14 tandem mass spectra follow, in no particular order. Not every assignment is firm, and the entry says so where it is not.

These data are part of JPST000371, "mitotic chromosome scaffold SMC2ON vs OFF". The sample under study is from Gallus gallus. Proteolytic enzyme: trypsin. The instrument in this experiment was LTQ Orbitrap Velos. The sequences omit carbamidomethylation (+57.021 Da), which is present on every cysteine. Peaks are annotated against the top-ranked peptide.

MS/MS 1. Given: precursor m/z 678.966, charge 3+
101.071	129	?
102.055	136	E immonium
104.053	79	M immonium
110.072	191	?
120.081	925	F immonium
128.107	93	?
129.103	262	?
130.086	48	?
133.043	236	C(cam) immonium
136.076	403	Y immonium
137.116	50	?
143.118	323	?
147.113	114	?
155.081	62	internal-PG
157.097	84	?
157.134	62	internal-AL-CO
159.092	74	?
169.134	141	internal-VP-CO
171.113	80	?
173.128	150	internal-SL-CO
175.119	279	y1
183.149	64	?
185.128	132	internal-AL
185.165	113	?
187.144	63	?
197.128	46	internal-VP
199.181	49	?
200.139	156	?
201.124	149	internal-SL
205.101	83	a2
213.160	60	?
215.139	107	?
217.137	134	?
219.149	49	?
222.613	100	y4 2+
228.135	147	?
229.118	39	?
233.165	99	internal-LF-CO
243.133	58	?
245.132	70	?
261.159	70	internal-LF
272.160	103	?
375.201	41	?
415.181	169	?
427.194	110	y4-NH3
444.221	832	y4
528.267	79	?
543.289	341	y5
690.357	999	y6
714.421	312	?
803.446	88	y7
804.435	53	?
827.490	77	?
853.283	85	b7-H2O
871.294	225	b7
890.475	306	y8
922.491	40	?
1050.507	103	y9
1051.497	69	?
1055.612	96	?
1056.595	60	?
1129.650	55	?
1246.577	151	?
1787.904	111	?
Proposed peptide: TMDCEYALCSLFVPGDR isolated at M+1 0.99
Molecular formula: C86H132N22O29S3; Calculated mass: 2032.8693 Da; Order not fixed by the main ion series: T1-A7, P14-D16

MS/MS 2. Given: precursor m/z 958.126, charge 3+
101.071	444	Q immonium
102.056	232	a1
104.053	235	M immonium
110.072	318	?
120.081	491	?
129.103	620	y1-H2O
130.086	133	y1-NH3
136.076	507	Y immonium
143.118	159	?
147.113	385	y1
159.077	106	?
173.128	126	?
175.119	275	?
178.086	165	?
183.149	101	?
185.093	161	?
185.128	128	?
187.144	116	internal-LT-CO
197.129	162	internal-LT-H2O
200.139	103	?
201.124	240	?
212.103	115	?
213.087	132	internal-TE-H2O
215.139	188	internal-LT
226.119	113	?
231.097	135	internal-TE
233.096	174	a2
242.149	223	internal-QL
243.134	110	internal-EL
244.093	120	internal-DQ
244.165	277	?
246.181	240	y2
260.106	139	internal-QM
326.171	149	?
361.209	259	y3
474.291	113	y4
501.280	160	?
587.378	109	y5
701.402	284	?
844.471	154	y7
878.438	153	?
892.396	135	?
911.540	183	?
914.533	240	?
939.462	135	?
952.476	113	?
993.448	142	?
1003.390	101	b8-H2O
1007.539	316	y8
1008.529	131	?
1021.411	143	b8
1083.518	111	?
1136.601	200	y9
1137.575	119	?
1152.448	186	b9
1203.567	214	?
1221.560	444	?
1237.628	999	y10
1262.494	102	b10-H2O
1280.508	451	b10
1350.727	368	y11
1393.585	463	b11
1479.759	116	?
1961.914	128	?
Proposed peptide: EMTEMRDQMQLQLTEYQELLDVK isolated at M+1 0.95
Molecular formula: C121H199N31O43S3; Calculated mass: 2870.3500 Da; Protein match: Lamin-B2 (LMNB2, P14732); Species: Gallus gallus; Order not fixed by the main ion series: E1-Q8, Q17-E18

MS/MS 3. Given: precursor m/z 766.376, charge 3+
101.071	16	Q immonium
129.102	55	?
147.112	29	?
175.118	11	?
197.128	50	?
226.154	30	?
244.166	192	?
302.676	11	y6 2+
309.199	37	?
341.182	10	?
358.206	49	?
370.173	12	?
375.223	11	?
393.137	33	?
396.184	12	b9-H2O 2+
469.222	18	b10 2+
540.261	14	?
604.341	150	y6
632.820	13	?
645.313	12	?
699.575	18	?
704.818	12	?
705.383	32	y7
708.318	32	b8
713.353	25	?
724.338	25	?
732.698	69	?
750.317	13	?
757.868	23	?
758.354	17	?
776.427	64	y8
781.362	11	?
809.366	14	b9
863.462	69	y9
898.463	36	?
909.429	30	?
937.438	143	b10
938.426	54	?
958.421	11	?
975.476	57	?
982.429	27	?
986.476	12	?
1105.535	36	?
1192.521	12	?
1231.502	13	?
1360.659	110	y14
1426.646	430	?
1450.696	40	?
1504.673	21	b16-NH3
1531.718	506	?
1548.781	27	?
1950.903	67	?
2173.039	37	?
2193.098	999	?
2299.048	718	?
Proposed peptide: DR(+10)PSGGGATQPSANQSATPGPAPR(+10) 0.90
Molecular formula: C80[13C]12H149N25[15N]8O35; Calculated mass: 2296.1059 Da; Protein match: Apoptotic chromatin condensation inducer 1 (ACIN1, A0A8V0XM45); Species: Gallus gallus; Order not fixed by the main ion series: D1-A8, P11-Q15, P19-R24

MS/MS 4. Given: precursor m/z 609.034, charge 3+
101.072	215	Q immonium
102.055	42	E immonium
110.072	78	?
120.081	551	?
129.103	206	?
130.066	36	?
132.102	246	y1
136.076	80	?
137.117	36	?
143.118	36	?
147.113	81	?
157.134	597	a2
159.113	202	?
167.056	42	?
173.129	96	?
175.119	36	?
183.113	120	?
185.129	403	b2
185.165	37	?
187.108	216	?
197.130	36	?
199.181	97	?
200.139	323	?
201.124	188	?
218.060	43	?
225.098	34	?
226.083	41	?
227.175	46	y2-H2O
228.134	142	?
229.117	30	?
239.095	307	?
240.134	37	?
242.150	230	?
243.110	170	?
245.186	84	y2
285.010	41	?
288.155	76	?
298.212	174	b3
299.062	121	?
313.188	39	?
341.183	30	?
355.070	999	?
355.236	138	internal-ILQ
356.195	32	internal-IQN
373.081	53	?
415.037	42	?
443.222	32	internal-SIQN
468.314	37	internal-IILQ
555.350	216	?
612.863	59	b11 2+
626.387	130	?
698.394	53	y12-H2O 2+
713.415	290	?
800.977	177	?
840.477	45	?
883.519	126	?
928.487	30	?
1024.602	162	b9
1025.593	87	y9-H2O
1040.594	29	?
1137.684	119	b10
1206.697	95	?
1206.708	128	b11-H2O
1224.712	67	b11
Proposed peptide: AIILQLEKDISIQNLL isolated at M+1 0.90
Molecular formula: C83H146N20O25; Calculated mass: 1823.0768 Da; Protein match: Centromere protein H (CENPH, Q90ZF9); Species: Gallus gallus; Order not fixed by the main ion series: A1-I2, L4-D9, I12-N14

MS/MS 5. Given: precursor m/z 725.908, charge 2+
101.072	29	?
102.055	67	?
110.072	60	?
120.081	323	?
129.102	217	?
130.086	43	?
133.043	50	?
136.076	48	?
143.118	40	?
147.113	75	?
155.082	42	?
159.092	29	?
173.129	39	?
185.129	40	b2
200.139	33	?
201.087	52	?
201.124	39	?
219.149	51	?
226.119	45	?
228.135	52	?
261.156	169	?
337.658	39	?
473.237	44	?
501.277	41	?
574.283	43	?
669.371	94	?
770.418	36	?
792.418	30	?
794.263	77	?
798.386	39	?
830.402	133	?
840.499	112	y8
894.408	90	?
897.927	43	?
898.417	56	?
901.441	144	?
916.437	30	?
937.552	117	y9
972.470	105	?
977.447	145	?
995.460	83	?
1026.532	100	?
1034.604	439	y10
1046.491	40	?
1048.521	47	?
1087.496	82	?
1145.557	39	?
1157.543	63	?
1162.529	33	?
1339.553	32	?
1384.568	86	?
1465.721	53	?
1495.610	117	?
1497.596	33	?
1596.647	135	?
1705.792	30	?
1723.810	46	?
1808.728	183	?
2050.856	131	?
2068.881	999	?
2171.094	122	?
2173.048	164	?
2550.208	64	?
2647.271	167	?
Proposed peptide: ALMTPPPPPPGLPR(+10) 0.55

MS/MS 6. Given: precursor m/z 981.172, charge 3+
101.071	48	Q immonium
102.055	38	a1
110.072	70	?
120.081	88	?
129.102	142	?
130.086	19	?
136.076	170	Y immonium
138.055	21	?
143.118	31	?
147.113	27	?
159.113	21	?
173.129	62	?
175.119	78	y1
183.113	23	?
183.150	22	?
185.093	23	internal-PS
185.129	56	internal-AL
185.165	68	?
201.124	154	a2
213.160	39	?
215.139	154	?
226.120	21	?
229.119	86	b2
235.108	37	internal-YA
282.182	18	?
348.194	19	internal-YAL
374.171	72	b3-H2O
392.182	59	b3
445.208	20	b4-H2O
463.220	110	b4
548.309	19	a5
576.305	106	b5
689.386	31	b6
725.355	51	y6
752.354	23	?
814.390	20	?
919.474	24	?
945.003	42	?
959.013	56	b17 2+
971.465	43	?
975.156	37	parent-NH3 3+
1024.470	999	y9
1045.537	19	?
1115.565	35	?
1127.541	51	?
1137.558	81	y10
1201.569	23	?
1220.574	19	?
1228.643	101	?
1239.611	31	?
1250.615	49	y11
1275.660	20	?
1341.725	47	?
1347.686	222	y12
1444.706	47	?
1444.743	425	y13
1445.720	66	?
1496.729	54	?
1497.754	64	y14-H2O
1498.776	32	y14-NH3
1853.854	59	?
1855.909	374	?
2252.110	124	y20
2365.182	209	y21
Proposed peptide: EVYALLYSDKKDAPPLLPSDTTQGYR isolated at M+1 0.90
Molecular formula: C133H206N32O43; Calculated mass: 2939.4917 Da; Protein match: DNA methyltransferase 1-associated protein 1 (DMAP1, A0A8V1AAZ2); Species: Gallus gallus; Order not fixed by the main ion series: E1-V2, Y7-A13, P18-D20, T21-Y25

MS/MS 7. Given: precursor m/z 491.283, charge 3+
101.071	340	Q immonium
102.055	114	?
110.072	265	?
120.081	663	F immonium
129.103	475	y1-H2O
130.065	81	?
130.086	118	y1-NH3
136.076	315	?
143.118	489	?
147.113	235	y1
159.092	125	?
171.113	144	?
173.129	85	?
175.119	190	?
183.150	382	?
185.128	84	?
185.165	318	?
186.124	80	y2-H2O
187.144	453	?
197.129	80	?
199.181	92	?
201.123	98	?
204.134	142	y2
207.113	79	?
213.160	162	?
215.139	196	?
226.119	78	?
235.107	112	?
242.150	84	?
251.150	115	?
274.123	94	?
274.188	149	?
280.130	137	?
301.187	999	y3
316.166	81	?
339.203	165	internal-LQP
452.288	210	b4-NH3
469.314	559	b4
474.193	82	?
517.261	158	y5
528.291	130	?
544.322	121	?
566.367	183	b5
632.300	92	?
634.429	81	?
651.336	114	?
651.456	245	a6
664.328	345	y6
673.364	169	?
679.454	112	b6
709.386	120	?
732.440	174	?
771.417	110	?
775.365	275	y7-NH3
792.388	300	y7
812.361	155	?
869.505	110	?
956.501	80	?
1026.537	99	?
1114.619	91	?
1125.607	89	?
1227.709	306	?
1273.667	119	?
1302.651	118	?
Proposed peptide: KVLQPIQFTDPGK isolated at M+1 0.99
Molecular formula: C68H111N17O19; Calculated mass: 1469.8242 Da; Protein match: RNA 3'-terminal phosphate cyclase-like protein (RCL1, A0A8V0YA32); Species: Gallus gallus; Order not fixed by the main ion series: K1-Q4, T9-D10

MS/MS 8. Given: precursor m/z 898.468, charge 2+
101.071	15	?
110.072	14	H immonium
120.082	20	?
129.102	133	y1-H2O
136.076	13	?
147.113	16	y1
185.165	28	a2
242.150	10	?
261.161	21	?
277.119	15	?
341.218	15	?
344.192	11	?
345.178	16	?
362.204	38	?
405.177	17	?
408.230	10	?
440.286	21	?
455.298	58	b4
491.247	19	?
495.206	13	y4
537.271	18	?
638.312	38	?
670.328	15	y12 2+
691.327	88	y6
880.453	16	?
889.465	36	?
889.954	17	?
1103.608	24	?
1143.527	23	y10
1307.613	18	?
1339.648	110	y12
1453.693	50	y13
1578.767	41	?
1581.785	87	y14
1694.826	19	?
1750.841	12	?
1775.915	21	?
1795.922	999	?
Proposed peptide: VIKNPVSDHLPVGCMK isolated at M+2 0.90
Molecular formula: C78H132N22O22S2; Calculated mass: 1792.9328 Da; Protein match: 18S rRNA (pseudouridine(1248)-N1)-methyltransferase (EMG1, F1N832); Species: Gallus gallus; Order not fixed by the main ion series: V1-I2, P5-V6, S7-L10, P11-V12, G13-M15

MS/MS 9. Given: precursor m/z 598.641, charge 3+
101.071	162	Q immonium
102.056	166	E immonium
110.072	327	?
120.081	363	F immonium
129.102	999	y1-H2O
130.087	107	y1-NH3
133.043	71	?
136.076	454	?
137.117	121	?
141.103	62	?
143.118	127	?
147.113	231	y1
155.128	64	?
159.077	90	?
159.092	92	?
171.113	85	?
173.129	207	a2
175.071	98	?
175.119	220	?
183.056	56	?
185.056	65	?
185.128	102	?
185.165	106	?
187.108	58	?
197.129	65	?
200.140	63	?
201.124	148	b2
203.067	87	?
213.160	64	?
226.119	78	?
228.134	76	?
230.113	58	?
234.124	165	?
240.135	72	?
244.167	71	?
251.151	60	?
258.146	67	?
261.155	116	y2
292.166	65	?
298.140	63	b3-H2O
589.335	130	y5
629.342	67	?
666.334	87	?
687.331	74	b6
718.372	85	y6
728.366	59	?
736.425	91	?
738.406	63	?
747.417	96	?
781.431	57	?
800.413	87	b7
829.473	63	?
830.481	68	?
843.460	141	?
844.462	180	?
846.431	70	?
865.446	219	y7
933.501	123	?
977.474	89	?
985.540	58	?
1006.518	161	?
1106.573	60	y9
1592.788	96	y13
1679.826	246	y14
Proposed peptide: ISDEKNLQFESQLNK isolated at M+1 0.99
Molecular formula: C77H125N21O28; Calculated mass: 1791.9003 Da; Protein match: Cell division cycle and apoptosis regulator protein 1 (CCAR1, A0A8V0ZTK7); Species: Gallus gallus; Order not fixed by the main ion series: D3-N6, S11-L13

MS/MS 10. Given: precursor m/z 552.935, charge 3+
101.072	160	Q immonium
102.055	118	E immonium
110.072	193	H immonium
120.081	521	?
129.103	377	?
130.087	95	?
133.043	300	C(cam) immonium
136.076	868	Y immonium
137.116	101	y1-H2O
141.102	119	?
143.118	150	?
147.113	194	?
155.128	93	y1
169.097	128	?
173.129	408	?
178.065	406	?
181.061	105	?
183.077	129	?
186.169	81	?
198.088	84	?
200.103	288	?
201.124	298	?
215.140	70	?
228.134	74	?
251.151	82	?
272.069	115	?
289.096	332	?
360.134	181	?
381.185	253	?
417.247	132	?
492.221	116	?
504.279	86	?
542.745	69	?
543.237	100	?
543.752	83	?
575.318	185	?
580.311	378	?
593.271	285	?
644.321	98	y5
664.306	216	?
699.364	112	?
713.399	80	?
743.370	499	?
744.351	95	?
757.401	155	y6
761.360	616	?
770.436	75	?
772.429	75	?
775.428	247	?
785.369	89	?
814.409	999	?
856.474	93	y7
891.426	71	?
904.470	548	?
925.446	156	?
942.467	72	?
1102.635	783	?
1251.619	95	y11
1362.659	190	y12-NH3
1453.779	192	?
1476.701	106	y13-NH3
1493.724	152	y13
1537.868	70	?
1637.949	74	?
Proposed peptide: YNQNGSHVLSCLEK(+8) 0.75

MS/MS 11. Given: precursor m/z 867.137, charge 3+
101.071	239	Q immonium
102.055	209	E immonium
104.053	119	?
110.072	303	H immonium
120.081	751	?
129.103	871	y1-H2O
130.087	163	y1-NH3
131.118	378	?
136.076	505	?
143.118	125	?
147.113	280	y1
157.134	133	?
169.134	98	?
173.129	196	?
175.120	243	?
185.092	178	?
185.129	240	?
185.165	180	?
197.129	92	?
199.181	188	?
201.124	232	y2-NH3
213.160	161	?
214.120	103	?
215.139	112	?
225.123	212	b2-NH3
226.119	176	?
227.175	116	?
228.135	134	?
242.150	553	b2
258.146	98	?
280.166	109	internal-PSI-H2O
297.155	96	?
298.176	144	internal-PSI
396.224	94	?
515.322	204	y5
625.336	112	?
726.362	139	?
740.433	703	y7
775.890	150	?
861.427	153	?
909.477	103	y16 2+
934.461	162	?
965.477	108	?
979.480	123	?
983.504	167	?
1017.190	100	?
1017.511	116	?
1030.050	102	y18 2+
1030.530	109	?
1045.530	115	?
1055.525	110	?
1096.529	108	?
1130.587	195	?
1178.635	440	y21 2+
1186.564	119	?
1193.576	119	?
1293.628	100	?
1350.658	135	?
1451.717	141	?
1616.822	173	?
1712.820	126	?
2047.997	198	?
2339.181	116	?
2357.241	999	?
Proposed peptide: LQPSILQEINEEHNLVPQPSLAK isolated at M+2 0.90
Molecular formula: C115H189N31O37; Calculated mass: 2596.3861 Da; Protein match: DNA polymerase delta subunit 2 (POLD2, A0A8V0Z2P7); Species: Gallus gallus; Order not fixed by the main ion series: L1-Q2, P3-I5, L6-Q7, E8-V16, P17-Q18, P19-A22

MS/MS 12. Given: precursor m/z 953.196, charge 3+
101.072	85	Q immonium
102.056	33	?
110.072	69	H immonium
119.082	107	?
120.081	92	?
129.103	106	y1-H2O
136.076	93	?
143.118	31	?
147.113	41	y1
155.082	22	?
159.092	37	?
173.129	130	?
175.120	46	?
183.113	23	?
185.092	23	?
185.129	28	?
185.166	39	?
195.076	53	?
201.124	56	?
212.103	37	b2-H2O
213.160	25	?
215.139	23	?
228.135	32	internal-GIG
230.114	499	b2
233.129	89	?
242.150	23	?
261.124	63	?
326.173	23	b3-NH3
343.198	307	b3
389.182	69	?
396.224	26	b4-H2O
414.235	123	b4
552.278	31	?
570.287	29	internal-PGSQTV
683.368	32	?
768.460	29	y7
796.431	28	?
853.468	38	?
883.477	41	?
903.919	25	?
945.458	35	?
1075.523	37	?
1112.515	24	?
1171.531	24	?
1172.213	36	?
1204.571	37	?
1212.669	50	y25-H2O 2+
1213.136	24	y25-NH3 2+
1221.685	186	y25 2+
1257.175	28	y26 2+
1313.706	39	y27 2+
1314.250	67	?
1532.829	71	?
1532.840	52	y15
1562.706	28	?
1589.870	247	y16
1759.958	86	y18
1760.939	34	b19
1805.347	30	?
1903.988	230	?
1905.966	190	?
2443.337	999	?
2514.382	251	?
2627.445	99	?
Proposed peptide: TQIAPGSQTVLGIGPGPADVIDKVSGHLK isolated at M+2 0.90
Molecular formula: C126H211N35O40; Calculated mass: 2854.5553 Da; Protein match: Peptidyl-tRNA hydrolase 2, mitochondrial (PTRH2, E1BWS4); Species: Gallus gallus; Order not fixed by the main ion series: T1-Q2, P5-L11, G12-I13, P15-D19, V20-D22, K23-L28

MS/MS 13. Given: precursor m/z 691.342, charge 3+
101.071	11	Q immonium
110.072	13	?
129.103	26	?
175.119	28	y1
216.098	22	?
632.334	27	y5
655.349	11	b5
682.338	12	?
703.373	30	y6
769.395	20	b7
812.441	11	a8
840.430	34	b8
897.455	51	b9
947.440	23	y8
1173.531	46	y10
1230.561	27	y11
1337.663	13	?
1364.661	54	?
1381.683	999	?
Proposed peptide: RQQELGGAGPEDEAAEEKR isolated at M+2 0.90
Molecular formula: C83H136N28O34; Calculated mass: 2068.9774 Da; Protein match: ATP-dependent RNA helicase (DDX51, A0A8V1A5D6); Species: Gallus gallus; Order not fixed by the main ion series: R1-L5, P10-E11, D12-E13, A15-K18

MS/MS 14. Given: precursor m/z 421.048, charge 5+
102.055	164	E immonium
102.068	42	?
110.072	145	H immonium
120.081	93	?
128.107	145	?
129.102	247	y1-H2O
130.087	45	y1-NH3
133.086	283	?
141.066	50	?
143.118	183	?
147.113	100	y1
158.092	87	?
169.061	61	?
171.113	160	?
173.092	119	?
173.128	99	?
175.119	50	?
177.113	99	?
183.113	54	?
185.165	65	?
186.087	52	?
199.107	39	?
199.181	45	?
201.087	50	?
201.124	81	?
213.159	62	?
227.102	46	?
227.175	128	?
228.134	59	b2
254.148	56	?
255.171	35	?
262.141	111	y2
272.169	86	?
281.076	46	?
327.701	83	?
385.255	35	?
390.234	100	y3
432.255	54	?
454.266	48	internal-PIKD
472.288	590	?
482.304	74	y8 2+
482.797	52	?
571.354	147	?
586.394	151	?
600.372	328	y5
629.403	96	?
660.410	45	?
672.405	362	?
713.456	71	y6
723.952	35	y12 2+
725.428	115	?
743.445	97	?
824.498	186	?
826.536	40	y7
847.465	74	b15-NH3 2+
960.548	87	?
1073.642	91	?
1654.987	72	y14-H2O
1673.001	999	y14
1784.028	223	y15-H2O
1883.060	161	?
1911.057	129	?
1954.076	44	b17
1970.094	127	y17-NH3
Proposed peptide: INAEPEKELIHLLPIKDK isolated at M+1 0.99
Molecular formula: C96H162N24O28; Calculated mass: 2099.1990 Da; Order not fixed by the main ion series: I1-N2, A3-E4, P5-E6, K7-I10, P14-I15